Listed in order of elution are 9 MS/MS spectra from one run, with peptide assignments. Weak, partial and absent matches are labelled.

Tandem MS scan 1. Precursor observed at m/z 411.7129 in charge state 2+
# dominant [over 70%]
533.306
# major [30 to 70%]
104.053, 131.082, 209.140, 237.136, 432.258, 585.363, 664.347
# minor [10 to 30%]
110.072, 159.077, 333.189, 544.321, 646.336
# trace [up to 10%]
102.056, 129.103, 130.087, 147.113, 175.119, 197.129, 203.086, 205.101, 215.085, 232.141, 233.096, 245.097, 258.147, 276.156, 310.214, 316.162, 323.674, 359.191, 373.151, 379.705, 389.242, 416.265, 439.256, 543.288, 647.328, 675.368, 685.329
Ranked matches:
#1 SAMTVTGR [high]
PTMs: none
Explained intensity: 65%
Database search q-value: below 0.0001
Measured neutral mass: 821.411 Da
Interpreted peaks:
175.119: y1
232.141: y2
333.189: y3
432.258: y4
533.306: y5
664.347: y6
159.077: b2
316.162: y3-NH3
646.336: y6-H2O
323.674: y6-H2O 2+
359.191: y7-H2O 2+
131.082: a2
203.086: int AM
205.101: int MT-CO
215.085: int MT-H2O
233.096: int MT
258.147: int VTG
104.053: Imm-M

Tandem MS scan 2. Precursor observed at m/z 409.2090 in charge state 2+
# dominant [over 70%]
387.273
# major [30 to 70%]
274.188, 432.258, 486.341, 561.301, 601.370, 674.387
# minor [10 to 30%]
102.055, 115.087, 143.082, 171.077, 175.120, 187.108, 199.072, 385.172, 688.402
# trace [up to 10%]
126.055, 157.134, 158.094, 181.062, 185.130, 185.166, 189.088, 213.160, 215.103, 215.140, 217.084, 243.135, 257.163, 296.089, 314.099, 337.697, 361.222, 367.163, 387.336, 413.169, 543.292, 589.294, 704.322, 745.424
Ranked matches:
#1 LDVDEAR [medium]
#2 DLVGEER [very low]
Measured neutral mass: 816.403 Da
Interpreted peaks, assuming the first:
175.120: y1
589.294: y5
704.322: y6
158.094: y1-NH3
102.055: Imm-E
Likely co-fragmented peptide: AALEASVR, 2+, precursor 408.73. Ions: b2 143.082, y2 274.188, y3 361.222, y4 432.258, y5 561.301, y6 674.387, y7 745.424

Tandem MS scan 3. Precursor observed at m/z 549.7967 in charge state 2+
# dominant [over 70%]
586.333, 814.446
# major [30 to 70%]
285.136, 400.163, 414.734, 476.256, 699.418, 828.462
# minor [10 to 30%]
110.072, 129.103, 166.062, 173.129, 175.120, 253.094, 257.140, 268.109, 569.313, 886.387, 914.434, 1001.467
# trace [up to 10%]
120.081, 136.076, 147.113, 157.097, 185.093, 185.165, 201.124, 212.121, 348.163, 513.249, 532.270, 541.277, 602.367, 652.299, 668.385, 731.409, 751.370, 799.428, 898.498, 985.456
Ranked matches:
#1 FHDIPNTVR [fairly high]
PTMs: none
Explained intensity: 63%
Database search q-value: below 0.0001
Measured neutral mass: 1097.579 Da
Interpreted peaks:
175.120: y1
586.333: y5
699.418: y6
814.446: y7
476.256: y8 2+
285.136: b2
400.163: b3
513.249: b4
569.313: y5-NH3
257.140: a2
541.277: prec-NH3 2+
173.129: int TV-CO
201.124: int TV
253.094: int HD
110.072: Imm-H
120.081: Imm-F

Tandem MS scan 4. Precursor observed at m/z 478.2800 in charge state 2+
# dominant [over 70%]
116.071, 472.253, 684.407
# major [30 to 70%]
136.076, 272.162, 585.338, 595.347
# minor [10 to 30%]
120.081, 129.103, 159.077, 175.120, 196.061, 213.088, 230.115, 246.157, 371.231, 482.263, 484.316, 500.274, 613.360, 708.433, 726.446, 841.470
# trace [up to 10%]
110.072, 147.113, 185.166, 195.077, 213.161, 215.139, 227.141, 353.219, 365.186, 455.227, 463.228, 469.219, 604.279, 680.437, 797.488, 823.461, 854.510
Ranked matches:
#1 TGIVLPEAR [low]
#2 TGLVLPEAR [very low]
Measured neutral mass: 954.545 Da
Interpreted peaks, assuming the first:
175.120: y1
246.157: y2
472.253: y4
585.338: y5
684.407: y6
797.488: y7
854.510: y8
159.077: b2
272.162: b3
371.231: b4
484.316: b5
455.227: y4-NH3
353.219: b4-H2O
185.166: int IV-CO
213.161: int IV

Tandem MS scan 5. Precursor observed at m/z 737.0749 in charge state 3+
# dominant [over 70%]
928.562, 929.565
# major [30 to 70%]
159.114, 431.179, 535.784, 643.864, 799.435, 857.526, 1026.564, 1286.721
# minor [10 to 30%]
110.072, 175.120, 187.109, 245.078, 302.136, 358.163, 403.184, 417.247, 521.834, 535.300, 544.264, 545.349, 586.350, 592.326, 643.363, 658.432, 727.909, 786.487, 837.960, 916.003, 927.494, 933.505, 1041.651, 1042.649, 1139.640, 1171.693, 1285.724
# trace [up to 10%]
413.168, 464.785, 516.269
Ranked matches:
#1 AVAHGVPMGLHIVQPDEALVR [fairly high]
PTMs: none
Explained intensity: 26%
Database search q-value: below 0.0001
Measured neutral mass: 2208.203 Da
Interpreted peaks:
175.120: y1
799.435: y7
927.494: y8
1026.564: y9
1139.640: y10
837.960: y15 2+
916.003: y17 2+
535.300: b6
933.505: b10
535.784: b11 2+
592.326: b12 2+
413.168: int PDEA
110.072: Imm-H
Likely co-fragmented peptide: SVDEIAAQLKLER, 2+, precursor 736.41. Ions: b2 187.109, b3 302.136, y3 417.247, b4 431.179, b5 544.264, y5 658.432, y6 786.487, y7 857.526, y8 928.562, y9 1041.651, y11 1285.724

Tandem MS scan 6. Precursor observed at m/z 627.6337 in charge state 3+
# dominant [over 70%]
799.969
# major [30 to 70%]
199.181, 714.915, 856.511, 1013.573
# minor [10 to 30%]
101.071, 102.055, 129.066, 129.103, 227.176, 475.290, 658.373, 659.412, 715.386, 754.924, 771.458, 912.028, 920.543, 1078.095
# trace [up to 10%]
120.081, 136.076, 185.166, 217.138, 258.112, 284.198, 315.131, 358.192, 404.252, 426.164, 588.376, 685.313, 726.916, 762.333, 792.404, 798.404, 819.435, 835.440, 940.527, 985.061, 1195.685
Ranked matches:
#1 QWEYIVTMDPAEDKR [low]
Measured neutral mass: 1879.879 Da
Interpreted peaks:
715.386: y6
358.192: y6 2+
101.071: a1
102.055: Imm-E
136.076: Imm-Y
Likely co-fragmented peptide: LIGAEGEQLGIISRNDAIALAKEK, 4+, precursor 628.11. Ions: b2 227.176, b3 284.198, y3 404.252, y4 475.290, y5 588.376, y6 659.412, b8 798.404

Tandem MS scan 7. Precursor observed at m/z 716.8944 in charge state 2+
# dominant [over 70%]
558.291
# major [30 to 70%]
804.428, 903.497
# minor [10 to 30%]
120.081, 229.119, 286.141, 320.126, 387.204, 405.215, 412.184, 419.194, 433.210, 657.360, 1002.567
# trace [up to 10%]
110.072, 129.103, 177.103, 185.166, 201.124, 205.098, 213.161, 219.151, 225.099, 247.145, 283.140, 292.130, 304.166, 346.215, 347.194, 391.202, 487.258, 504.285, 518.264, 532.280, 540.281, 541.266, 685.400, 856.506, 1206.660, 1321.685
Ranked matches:
#1 HSVFLLLTDIM[Oxidation]K [low]
#2 AVMEAVGVTDVLTK [very low]
Measured neutral mass: 1431.774 Da
Interpreted peaks, assuming the first:
225.099: b2
129.103: y1-H2O
110.072: Imm-H
120.081: Imm-F
Likely co-fragmented peptide: IDGFVVFVPNAEK, 2+, precursor 717.89. Ions: b2 229.119, b3 286.141, y3 347.194, b4 433.210, b5 532.280, y5 558.291, y6 657.360, y7 804.428, y8 903.497, y9 1002.567, y12 1321.685

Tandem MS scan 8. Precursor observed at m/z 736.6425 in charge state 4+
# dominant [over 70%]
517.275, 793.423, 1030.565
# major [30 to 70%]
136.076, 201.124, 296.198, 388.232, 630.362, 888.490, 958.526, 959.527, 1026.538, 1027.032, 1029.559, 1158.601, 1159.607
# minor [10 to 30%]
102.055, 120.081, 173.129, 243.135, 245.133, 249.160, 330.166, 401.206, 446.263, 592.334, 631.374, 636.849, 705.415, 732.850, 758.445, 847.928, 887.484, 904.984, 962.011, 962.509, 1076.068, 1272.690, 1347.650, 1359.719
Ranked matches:
#1 LMLPHIPGNQFPAHALANEVYIEGGVR [fairly high]
PTMs: none
Explained intensity: 46%
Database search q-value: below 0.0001
Measured neutral mass: 2942.541 Da
Interpreted peaks:
388.232: y4
517.275: y5
630.362: y6
793.423: y7
245.133: b2
592.334: b5
705.415: b6
904.984: b17 2+
962.011: b18 2+
1026.538: b19 2+
1076.068: b20 2+
102.055: Imm-E
120.081: Imm-F
136.076: Imm-Y
962.509: b18 2+ isotope
1027.032: b19 2+ isotope
Likely co-fragmented peptide: ISIEAAEQAIDLAK, 2+, precursor 736.42. Ions: b2 201.124, y4 446.263, y7 758.445, y8 887.484, y9 958.526, y10 1029.559, y11 1158.601

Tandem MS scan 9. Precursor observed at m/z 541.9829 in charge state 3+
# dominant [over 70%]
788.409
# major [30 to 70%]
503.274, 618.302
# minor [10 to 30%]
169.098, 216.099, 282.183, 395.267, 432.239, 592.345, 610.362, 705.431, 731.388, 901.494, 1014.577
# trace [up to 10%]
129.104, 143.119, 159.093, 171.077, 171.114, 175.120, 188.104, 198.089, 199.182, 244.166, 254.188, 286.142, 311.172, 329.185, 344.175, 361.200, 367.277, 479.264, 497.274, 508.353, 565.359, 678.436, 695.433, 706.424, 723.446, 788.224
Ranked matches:
#1 NTLPAILLGLDAAWR [high]
PTMs: none
Explained intensity: 93%
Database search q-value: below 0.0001
Measured neutral mass: 1622.927 Da
Interpreted peaks:
175.120: y1
361.200: y2
432.239: y3
503.274: y4
618.302: y5
731.388: y6
788.409: y7
901.494: y8
1014.577: y9
216.099: b2
329.185: b3
497.274: b5
610.362: b6
723.446: b7
344.175: y2-NH3
198.089: b2-H2O
311.172: b3-H2O
479.264: b5-H2O
592.345: b6-H2O
705.431: b7-H2O
706.424: b7-NH3
188.104: a2
143.119: int LG-CO
169.098: int PA
171.114: int LG
282.183: int LPA
286.142: int GLD
395.267: int LPAI
508.353: int PAILL
159.093: Imm-W

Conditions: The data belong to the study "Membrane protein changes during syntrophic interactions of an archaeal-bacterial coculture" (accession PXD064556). Species listed for the study: Nitratidesulfovibrio vulgaris str. Hildenborough and Methanococcus maripaludis S2. Conditions of this sample: material: whole cells; medium: CCMA medium, anaerobic, 37 °C; time: stationary phase. enzyme=trypsin. Note that the data were acquired on Orbitrap Exploris 480 with HCD fragmentation.